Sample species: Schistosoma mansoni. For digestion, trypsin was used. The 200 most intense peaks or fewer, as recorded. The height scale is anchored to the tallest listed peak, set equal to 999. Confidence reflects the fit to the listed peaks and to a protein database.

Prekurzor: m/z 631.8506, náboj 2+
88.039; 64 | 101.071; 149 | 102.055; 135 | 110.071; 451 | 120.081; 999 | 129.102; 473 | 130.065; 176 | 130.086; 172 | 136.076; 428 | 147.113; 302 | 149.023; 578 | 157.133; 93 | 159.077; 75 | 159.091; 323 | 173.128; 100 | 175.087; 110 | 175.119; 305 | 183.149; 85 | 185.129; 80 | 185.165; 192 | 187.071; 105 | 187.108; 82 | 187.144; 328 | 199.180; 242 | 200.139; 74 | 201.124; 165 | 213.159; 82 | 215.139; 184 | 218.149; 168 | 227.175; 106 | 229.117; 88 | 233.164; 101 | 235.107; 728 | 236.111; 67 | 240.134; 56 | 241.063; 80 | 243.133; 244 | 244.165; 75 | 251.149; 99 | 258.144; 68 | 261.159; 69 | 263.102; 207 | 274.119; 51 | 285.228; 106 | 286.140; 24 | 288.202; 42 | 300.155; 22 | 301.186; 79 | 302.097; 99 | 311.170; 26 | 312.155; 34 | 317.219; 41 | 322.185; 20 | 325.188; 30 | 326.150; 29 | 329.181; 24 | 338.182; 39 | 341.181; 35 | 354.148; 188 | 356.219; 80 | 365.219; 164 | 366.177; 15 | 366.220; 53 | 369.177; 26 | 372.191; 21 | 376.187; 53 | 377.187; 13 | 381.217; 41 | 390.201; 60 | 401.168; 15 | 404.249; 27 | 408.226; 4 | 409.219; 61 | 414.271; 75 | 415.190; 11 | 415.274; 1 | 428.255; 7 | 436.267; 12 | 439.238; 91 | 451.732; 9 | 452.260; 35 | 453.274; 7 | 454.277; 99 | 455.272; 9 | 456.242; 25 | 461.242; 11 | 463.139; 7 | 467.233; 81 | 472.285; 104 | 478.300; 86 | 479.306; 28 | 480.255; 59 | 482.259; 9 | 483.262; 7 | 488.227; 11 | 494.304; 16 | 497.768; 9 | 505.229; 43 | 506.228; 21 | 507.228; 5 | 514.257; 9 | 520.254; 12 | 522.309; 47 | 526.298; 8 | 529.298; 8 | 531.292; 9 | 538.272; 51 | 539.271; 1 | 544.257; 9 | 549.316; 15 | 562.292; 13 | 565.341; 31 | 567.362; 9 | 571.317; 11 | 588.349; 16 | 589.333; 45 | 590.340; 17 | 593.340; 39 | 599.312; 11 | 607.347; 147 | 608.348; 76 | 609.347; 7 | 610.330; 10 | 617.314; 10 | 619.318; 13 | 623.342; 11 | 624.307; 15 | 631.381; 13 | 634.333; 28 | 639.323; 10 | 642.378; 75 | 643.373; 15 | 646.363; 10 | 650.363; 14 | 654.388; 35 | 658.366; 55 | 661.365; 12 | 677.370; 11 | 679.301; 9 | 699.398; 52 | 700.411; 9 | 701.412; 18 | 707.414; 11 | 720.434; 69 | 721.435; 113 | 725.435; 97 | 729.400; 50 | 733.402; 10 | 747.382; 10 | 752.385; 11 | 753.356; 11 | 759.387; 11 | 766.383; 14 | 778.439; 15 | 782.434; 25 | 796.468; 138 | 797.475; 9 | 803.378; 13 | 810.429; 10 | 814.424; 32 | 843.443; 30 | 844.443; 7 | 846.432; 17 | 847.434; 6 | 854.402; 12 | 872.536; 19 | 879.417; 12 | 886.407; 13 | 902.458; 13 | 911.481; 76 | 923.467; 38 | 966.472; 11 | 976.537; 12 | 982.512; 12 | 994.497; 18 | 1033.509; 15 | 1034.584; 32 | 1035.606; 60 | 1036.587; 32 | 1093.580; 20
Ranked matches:
- C(+39.99)PLLAASIHLGK, moderate, 75%
- something else, very weak, 25%
Peak labels:
y1+ +K 147.113
y3+ +LG 317.219
y4+ +H 454.277
y5+ +I 567.362
y6+ +S 654.388
y7+ +A 725.435
y8+ +A 796.468
b2+ +C(+39.99)P 241.063
b3+ +L 354.148
b4+ +L 467.233
b5+ +A 538.272
y1-H2O+ 129.102
y1-NH3+ 130.086
y2-NH3+ 187.108
y4-H2O+ 436.267
y7-H2O+ 707.414
b5-H2O+ 520.254
a3+ 326.150
a4+ 439.238
prec-NH3++ 623.342
imm. H 110.071
b5+ isotope 539.271
y8+ isotope 797.475